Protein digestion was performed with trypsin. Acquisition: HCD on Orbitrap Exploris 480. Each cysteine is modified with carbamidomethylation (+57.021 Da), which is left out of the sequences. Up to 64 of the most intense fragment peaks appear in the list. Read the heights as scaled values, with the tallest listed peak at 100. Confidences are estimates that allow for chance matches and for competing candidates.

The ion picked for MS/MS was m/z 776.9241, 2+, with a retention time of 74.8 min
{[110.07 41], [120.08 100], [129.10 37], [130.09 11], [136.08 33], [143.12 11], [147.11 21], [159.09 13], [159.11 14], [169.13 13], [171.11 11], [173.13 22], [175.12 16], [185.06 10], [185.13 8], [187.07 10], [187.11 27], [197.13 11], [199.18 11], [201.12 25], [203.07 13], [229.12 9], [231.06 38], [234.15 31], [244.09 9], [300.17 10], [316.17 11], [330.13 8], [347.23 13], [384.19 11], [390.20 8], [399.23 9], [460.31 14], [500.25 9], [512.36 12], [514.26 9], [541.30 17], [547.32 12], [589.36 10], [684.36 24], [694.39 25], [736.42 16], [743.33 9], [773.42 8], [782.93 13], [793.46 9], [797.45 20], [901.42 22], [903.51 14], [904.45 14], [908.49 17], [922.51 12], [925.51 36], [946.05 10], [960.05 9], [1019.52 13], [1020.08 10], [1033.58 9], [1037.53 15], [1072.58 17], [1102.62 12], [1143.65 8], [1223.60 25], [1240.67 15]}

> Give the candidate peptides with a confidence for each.
RELDGLIQFVSIY
Confidence: 0.99
Close rivals: none in contention

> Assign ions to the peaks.
| m/z | ion |
|---|---|
| 120.08 | immonium F |
| 136.08 | immonium Y |
| 399.23 | b3 |
| 514.26 | b4 |
| 684.36 | b6 |
| 797.45 | b7 |
| 908.49 | b8-17 |
| 925.51 | b8 |
| 1072.58 | b9 |
| 1240.67 | b11-18 |

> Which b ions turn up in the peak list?
b3, b4, b6, b7, b8 and b9.